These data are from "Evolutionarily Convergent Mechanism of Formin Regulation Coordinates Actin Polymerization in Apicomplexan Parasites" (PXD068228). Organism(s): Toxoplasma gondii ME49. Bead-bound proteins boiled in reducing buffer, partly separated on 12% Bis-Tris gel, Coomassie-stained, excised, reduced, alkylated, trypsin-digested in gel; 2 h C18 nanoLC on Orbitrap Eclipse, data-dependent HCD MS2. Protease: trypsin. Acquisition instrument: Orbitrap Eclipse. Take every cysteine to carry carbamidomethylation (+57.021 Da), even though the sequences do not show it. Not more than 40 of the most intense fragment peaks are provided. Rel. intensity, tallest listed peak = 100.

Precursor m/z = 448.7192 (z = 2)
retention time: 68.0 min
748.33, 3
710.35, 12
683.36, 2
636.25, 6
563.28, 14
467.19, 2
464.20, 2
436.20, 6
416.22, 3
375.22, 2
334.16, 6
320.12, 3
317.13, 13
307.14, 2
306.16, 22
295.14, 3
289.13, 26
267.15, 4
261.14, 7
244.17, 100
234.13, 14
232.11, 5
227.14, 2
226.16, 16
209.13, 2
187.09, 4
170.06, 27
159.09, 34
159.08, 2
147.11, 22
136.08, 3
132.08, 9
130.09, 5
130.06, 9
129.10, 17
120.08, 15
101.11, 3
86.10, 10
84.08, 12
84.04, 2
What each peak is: 147.11 y1, 244.17 y2, 416.22 y4, 563.28 y5, 710.35 y6, 334.16 b2, 129.10 y1-H2O, 130.09 y1-NH3, 226.16 y2-H2O, 227.14 y2-NH3, 306.16 a2, 267.15 int. FF-CO, 295.14 int. FF, 320.12 int. FGD, 467.19 int. FFGD, 84.08 immonium K-NH3, 101.11 immonium K, 120.08 immonium F, 159.09 immonium W
Putative IDs:
1. WFFGDPK, 0.99
Mods: none; Chemical formula: C46H57N9O10; Bond coverage: 5 of 6; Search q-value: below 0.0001; Protein's organism: Toxoplasma gondii; Measured neutral mass: 895.424 Da